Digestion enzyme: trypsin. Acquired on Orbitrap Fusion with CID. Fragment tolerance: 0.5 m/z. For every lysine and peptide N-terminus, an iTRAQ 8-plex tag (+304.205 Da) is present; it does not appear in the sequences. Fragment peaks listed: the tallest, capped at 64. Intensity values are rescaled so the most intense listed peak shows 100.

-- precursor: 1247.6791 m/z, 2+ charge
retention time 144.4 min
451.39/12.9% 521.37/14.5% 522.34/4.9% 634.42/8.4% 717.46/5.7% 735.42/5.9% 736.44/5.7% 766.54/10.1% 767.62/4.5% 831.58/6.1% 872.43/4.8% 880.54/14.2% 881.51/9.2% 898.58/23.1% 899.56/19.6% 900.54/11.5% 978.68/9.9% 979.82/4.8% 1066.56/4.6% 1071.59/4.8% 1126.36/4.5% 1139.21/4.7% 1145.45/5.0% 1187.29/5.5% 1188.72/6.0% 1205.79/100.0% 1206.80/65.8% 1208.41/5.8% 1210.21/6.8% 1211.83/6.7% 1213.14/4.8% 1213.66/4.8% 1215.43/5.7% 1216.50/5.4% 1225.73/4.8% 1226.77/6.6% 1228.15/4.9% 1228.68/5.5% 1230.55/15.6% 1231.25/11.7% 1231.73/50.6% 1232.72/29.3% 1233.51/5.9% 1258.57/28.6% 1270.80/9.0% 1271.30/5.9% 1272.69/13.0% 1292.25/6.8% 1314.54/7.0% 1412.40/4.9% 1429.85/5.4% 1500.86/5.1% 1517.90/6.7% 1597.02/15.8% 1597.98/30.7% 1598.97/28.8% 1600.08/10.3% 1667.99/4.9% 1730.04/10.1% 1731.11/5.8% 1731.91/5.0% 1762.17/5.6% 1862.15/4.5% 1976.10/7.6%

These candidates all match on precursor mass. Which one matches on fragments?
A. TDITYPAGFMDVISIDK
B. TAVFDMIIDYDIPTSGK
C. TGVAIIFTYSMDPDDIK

Answer: A, TDITYPAGFMDVISIDK.

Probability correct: 99%
Peak assignments:
451.39 → y1
766.54 → y4
978.68 → y6
1597.02 → y12
521.37 → b2
634.42 → b3
735.42 → b4
898.58 → b5
1066.56 → b7
1270.80 → b9
717.46 → b4-18
880.54 → b5-18
1597.98 → b12-18
522.34 → b2 iso1
767.62 → y4 iso1
881.51 → b5-18 iso1
979.82 → y6 iso1
1598.97 → b12-18 iso1